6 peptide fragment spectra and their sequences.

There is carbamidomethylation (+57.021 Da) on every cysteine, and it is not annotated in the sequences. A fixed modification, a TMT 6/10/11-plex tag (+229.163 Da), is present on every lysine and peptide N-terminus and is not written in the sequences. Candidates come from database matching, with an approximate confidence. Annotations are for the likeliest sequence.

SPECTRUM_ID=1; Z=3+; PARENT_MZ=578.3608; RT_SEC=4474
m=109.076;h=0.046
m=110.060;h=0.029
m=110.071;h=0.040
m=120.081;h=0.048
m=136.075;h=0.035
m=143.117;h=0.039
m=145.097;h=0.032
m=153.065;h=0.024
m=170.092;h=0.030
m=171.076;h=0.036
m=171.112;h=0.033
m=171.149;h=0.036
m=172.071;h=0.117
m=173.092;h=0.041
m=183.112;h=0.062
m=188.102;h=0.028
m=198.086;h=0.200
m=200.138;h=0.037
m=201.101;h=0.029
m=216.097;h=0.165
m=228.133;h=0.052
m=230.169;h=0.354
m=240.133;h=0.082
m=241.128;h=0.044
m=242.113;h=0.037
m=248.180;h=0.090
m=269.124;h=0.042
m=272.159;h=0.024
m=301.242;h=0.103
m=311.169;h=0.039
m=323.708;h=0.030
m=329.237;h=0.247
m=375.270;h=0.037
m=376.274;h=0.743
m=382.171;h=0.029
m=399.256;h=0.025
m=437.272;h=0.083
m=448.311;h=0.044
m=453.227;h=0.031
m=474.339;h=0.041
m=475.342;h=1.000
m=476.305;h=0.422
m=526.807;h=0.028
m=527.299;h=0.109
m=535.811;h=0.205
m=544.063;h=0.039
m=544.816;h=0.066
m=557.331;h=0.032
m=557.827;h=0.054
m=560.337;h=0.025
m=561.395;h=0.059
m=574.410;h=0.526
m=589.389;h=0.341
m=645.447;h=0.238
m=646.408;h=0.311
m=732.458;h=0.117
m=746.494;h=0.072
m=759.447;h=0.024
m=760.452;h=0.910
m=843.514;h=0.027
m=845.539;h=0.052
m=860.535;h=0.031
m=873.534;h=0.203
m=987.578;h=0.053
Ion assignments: 120.081 = F immonium, 143.117 = int. IG-CO, 145.097 = int. TA-CO, 171.112 = int. IG, 172.071 = int. GN, 173.092 = int. TA, 188.102 = int. NT-CO, 198.086 = int. NT-H2O, 200.138 = int. NL-CO, 216.097 = int. NT, 228.133 = int. NL, 230.169 = cleaved tag, 272.159 = int. TAV, 301.242 = a1, 329.237 = b1, 376.274 = y1, 448.311 = a2, 475.342 = y2, 476.305 = b2, 561.395 = a3, 574.410 = y3, 589.389 = b3, 645.447 = y4, 646.408 = b4, 732.458 = a5, 746.494 = y5, 760.452 = b5, 843.514 = y6-NH3, 845.539 = a6, 860.535 = y6, 873.534 = b6, 987.578 = b7
Peptide candidates:
1. VFIGNLNTAVVK 99%
Elemental formula: C75[13C]8H139N17[15N]2O20
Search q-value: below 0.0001

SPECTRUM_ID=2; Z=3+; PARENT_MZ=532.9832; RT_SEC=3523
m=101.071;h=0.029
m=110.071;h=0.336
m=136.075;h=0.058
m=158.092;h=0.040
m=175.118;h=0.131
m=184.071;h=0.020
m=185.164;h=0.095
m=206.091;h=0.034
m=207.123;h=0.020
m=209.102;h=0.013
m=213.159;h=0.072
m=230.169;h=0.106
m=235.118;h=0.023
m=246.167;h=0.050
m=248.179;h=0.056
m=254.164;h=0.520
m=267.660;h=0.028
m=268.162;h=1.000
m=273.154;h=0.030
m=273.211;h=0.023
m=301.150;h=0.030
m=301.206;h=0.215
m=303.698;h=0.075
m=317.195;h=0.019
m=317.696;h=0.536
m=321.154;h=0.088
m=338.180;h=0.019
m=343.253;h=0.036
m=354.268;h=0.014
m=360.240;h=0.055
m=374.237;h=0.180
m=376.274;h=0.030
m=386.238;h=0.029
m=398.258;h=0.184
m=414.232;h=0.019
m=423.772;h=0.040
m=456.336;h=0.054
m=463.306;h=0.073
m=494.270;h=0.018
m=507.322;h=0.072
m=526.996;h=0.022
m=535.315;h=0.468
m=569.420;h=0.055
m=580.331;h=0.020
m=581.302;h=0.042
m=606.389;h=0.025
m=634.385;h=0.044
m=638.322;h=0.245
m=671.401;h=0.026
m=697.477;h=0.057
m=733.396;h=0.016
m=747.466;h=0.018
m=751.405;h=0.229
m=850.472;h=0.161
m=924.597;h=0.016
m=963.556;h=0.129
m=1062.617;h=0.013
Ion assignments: 110.071 = H immonium, 136.075 = Y immonium, 158.092 = y1-NH3, 175.118 = y1, 185.164 = int. VL-CO, 207.123 = int. PH-CO, 213.159 = int. VL, 230.169 = cleaved tag, 235.118 = int. PH, 268.162 = b3++, 273.211 = a1, 301.150 = int. GSGV, 301.206 = b1, 317.696 = b4++, 321.154 = y2-NH3, 338.180 = y2, 374.237 = b5++, 398.258 = b2, 423.772 = b6++, 494.270 = y4, 507.322 = a3, 535.315 = b3, 581.302 = y5, 606.389 = a4, 634.385 = b4, 638.322 = y6, 733.396 = y7-H2O, 747.466 = b5, 751.405 = y7, 850.472 = y8, 963.556 = y9, 1062.617 = y10
Peptide candidates:
1. APHVLVLGSGVYR 99%
Elemental formula: C71[13C]4H122N19[15N]O18
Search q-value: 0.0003

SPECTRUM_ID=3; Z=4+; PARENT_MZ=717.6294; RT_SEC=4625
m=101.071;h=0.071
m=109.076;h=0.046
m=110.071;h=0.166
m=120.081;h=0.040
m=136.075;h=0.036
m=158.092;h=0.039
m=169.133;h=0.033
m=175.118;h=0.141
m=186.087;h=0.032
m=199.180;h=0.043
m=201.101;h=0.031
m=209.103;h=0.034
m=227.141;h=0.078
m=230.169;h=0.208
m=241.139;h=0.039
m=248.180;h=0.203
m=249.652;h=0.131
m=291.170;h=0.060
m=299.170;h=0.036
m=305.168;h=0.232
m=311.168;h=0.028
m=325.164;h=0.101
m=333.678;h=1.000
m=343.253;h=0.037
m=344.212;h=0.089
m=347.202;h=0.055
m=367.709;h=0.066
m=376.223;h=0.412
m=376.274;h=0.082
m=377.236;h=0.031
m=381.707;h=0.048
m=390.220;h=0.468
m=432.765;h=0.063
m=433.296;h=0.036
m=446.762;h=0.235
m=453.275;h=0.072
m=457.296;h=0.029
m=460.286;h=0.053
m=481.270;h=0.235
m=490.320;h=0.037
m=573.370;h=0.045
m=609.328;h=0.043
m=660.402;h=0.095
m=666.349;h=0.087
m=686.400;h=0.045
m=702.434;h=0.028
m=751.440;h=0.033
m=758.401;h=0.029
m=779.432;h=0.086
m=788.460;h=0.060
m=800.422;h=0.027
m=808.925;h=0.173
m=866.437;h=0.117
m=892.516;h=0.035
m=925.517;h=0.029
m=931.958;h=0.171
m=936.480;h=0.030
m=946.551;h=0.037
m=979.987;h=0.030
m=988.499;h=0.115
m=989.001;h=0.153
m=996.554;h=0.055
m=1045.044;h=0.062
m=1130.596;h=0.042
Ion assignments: 101.071 = Q immonium, 110.071 = H immonium, 120.081 = F immonium, 158.092 = y1-NH3, 175.118 = y1, 186.087 = int. QG, 209.103 = int. AH, 230.169 = cleaved tag, 241.139 = b2++, 299.170 = int. QGL, 305.168 = b3++, 325.164 = b4-NH3++, 333.678 = b4++, 344.212 = b1, 347.202 = y3, 381.707 = b5-NH3++, 390.220 = b5++, 446.762 = b6++, 453.275 = a2, 460.286 = y4, 481.270 = b2, 573.370 = y5, 609.328 = b3, 660.402 = y6, 666.349 = b4, 751.440 = a5, 758.401 = y13++, 779.432 = b5, 788.460 = y7, 808.925 = y14++, 866.437 = y15++, 892.516 = b6, 925.517 = y8, 931.958 = y16++, 936.480 = b14++, 979.987 = y17-NH3++, 988.499 = y17++, 989.001 = y17++ isotope, 996.554 = y9, 1045.044 = y18++
Peptide candidates:
1. NHQGLLLMDTTFRDAHQSLLATR 99%
Elemental formula: C121[13C]4H204N37[15N]O37S
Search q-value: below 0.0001

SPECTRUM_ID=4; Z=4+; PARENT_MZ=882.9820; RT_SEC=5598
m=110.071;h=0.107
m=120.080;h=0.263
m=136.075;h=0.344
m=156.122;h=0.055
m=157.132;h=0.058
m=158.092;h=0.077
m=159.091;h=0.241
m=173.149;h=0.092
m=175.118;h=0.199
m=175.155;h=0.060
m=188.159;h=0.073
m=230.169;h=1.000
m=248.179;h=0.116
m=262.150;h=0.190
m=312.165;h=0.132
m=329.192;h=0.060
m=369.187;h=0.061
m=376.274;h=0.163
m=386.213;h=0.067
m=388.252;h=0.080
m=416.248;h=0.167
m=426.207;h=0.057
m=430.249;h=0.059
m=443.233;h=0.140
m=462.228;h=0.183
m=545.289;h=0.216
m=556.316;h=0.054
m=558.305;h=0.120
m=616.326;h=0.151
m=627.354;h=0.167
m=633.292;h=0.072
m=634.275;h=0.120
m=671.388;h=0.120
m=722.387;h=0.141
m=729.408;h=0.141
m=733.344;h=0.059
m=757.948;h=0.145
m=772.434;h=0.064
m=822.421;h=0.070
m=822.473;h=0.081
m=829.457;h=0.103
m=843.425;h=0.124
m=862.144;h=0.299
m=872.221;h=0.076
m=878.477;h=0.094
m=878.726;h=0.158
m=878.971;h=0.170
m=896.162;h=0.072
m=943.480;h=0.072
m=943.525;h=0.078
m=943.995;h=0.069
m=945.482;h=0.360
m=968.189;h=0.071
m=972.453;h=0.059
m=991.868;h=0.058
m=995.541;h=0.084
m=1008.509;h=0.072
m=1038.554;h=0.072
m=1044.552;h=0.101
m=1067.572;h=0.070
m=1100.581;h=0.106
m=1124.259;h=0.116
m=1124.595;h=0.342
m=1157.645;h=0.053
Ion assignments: 158.092 = y1-NH3, 159.091 = W immonium, 175.118 = y1, 230.169 = cleaved tag, 312.165 = y3-NH3, 329.192 = y3, 369.187 = y4-NH3, 386.213 = y4, 388.252 = a1, 416.248 = b1, 426.207 = y5-NH3, 443.233 = y5, 545.289 = b2, 556.316 = y6, 616.326 = b3, 627.354 = y7, 722.387 = y12++, 729.408 = b4, 757.948 = b9++, 822.421 = y14++, 822.473 = b10++, 843.425 = y9, 862.144 = y20+++, 878.477 = parent-H2O++++, 878.726 = parent-NH3++++, 878.971 = parent-NH3++++ isotope, 896.162 = b17+++, 943.480 = y16++, 943.525 = b12++, 945.482 = b6, 968.189 = b19+++, 991.868 = b20+++, 995.541 = y24+++, 1038.554 = y25+++, 1044.552 = b7, 1067.572 = b23+++, 1100.581 = b15++, 1157.645 = b8
Peptide candidates:
1. WEALTDVLKEIEAENKESEALGGPGR 99%
Elemental formula: C147[13C]12H257N36[15N]3O50
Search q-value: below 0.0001

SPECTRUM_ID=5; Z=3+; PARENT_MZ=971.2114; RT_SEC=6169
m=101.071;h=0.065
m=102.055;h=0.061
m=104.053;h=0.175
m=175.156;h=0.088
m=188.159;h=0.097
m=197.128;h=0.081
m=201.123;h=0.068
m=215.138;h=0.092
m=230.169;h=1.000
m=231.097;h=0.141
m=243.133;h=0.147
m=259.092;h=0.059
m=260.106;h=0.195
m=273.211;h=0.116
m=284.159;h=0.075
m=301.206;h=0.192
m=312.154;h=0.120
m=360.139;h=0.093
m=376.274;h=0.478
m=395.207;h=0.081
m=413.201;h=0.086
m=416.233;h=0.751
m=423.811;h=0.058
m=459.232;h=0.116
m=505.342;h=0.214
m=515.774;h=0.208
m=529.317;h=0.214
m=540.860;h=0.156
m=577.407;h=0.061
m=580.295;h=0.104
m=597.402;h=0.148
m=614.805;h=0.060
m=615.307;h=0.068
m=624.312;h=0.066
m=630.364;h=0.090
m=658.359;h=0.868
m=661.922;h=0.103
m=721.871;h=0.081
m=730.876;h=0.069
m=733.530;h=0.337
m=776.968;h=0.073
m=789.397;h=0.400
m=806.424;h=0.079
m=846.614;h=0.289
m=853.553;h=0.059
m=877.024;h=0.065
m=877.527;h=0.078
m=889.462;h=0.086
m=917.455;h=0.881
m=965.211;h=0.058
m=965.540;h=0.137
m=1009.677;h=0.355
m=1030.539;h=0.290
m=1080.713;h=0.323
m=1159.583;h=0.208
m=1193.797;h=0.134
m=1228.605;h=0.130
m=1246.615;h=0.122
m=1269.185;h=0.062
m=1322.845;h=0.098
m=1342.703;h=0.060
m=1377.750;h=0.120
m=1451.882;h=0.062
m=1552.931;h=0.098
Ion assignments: 101.071 = Q immonium, 102.055 = E immonium, 104.053 = M immonium, 197.128 = int. LT-H2O, 201.123 = int. SL, 215.138 = int. LT, 230.169 = cleaved tag, 231.097 = int. TE, 243.133 = int. LE, 259.092 = int. EE, 260.106 = int. MQ, 273.211 = a1, 301.206 = b1, 360.139 = int. TEE, 376.274 = y1, 416.233 = b2, 423.811 = y3++, 505.342 = y4++, 529.317 = b3, 540.860 = y5++, 597.402 = y6++, 630.364 = a4, 658.359 = b4, 661.922 = y7++, 733.530 = y2, 776.968 = y9++, 789.397 = b5, 846.614 = y3, 877.024 = y11++, 877.527 = y11++ isotope, 889.462 = a6, 917.455 = b6, 965.211 = parent-H2O+++, 965.540 = parent-NH3+++, 1009.677 = y4, 1030.539 = b7, 1080.713 = y5, 1159.583 = b8, 1193.797 = y6, 1228.605 = b9-H2O, 1246.615 = b9, 1322.845 = y7, 1451.882 = y8, 1552.931 = y9
Peptide candidates:
1. ADLEMQIESLTEELAYLKK 99%
Elemental formula: C122[13C]12H222N25[15N]3O40S
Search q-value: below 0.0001

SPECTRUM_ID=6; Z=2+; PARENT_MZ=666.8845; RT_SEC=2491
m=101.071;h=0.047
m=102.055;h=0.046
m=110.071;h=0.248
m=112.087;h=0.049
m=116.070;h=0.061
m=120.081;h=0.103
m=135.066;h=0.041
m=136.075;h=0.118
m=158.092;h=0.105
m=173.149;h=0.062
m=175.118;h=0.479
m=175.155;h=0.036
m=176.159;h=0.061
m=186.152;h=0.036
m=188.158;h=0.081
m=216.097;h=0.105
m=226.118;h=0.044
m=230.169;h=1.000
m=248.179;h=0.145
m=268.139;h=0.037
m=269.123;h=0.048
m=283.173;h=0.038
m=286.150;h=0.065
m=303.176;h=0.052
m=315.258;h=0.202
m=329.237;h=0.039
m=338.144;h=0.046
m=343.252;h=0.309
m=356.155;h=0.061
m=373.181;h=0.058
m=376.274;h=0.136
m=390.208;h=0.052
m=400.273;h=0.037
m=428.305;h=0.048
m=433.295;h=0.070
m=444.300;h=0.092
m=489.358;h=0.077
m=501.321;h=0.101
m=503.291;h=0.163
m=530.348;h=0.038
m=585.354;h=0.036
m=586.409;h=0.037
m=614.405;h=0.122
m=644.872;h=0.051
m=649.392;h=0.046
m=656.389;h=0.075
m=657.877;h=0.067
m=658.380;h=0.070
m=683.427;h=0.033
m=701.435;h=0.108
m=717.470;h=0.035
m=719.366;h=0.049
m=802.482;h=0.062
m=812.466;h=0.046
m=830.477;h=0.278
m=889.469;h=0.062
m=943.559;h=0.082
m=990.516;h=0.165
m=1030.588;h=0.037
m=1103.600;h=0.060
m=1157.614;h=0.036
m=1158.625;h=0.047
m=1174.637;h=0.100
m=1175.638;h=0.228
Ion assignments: 101.071 = Q immonium, 102.055 = E immonium, 112.087 = R-NH3 immonium, 158.092 = y1-NH3, 175.118 = y1, 216.097 = int. SQ, 230.169 = cleaved tag, 286.150 = y2-NH3, 303.176 = y2, 315.258 = a1, 343.252 = b1, 373.181 = y3-NH3, 390.208 = y3, 444.300 = b2, 501.321 = b3, 503.291 = y4, 586.409 = a4, 614.405 = b4, 657.877 = parent-H2O++, 658.380 = parent-H2O++ isotope, 683.427 = b5-H2O, 701.435 = b5, 719.366 = y6, 802.482 = a6, 812.466 = b6-H2O, 830.477 = b6, 889.469 = y8, 943.559 = b7, 990.516 = y9, 1030.588 = b8
Peptide candidates:
1. LTGLSEISQR 99%
Elemental formula: C54[13C]4H102N15[15N]O19
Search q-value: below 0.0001

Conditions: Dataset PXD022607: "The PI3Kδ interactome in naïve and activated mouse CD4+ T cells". Material from Mus musculus was analysed. The protease here was trypsin. Instrument = Q Exactive Plus; fragmentation = HCD.